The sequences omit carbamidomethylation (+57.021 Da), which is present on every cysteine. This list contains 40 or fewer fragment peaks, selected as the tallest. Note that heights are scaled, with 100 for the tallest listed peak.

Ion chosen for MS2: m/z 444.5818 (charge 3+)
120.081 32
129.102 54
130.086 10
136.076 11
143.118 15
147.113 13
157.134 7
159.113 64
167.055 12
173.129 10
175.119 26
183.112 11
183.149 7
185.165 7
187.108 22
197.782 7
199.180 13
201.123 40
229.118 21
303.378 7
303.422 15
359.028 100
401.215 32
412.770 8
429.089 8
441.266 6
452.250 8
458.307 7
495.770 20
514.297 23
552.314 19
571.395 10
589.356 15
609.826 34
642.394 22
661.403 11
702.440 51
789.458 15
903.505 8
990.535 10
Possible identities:
#1 IDLSNFKLPER, 0.99
Mods: none
Chemical formula: C60H98N16O18
Bonds covered: 9 of 10
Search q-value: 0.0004
Source protein: Large ribosomal subunit protein eL6 (RPL6, A0A2B4S5U2)
Position in protein: 154-164
Termini: one end was not made by the enzyme
Peak identities:
Imm-F: 120.081
y1: 175.119
a2: 201.123
b2: 229.118
y3: 401.215
y7²⁺: 452.250
y8²⁺: 495.770
y4: 514.297
y9²⁺: 552.314
y10²⁺: 609.826
y5: 642.394
y6: 789.458
y7: 903.505
y8: 990.535

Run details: Enzyme: trypsin. Method used for fragmentation: HCD.